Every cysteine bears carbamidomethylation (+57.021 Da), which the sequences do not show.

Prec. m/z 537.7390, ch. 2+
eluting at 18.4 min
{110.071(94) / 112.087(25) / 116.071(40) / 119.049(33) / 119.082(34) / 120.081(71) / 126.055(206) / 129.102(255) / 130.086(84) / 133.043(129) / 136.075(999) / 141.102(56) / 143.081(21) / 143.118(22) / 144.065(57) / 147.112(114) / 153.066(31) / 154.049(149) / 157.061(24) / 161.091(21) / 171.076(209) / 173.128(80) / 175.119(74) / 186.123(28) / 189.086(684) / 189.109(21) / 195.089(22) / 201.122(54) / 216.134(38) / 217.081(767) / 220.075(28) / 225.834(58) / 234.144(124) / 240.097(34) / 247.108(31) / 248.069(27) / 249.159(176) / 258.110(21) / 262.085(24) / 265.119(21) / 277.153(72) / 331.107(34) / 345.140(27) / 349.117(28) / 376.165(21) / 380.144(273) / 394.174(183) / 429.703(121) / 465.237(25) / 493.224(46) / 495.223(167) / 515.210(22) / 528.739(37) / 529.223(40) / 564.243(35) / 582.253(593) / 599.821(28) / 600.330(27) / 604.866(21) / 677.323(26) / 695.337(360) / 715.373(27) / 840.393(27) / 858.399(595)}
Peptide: SEYLSTCSK
P(correct): 0.99
Calculated monoisotopic mass: 1073.4699 Da
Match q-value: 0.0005
From protein: AT-rich interactive domain-containing protein 2 (ARID2, Q68CP9)
Residues: 547-555
Termini: one end was not made by the enzyme
Order not shown by the fragments: S1-E2
Explained peaks:
{110.071(94) ? / 112.087(25) ? / 116.071(40) ? / 119.049(33) ? / 119.082(34) ? / 120.081(71) ? / 126.055(206) ? / 129.102(255) y1-H2O / 130.086(84) y1-NH3 / 133.043(129) Imm-C(cam) / 136.075(999) Imm-Y / 141.102(56) ? / 143.081(21) ? / 143.118(22) ? / 144.065(57) ? / 147.112(114) y1 / 153.066(31) ? / 154.049(149) ? / 157.061(24) ? / 161.091(21) ? / 171.076(209) ? / 173.128(80) internal-LS-CO / 175.119(74) ? / 186.123(28) ? / 189.086(684) a2 / 189.109(21) ? / 195.089(22) ? / 201.122(54) internal-LS / 216.134(38) y2-H2O / 217.081(767) b2 / 220.075(28) internal-CS-CO / 225.834(58) ? / 234.144(124) y2 / 240.097(34) ? / 247.108(31) ? / 248.069(27) internal-CS / 249.159(176) internal-YL-CO / 258.110(21) ? / 262.085(24) internal-TC / 265.119(21) ? / 277.153(72) internal-YL / 331.107(34) internal-STC-H2O / 345.140(27) ? / 349.117(28) internal-STC / 376.165(21) y3-H2O / 380.144(273) b3 / 394.174(183) y3 / 429.703(121) y7^2 / 465.237(25) ? / 493.224(46) b4 / 495.223(167) y4 / 515.210(22) ? / 528.739(37) precursor-H2O^2 / 529.223(40) precursor-NH3^2 / 564.243(35) y5-H2O / 582.253(593) y5 / 599.821(28) ? / 600.330(27) ? / 604.866(21) ? / 677.323(26) y6-H2O / 695.337(360) y6 / 715.373(27) ? / 840.393(27) y7-H2O / 858.399(595) y7}

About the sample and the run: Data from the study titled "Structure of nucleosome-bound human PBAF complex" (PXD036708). The sample was obtained from Homo sapiens. Sample conditions: strain: Expi293F; material: purified recombinant PBAF complex bound to acetylated nucleosome; treatment: DSS cross-linking with ADP-BeF3. The proteins were cleaved with trypsin. For these measurements the instrument was Q Exactive and fragmentation was done by HCD.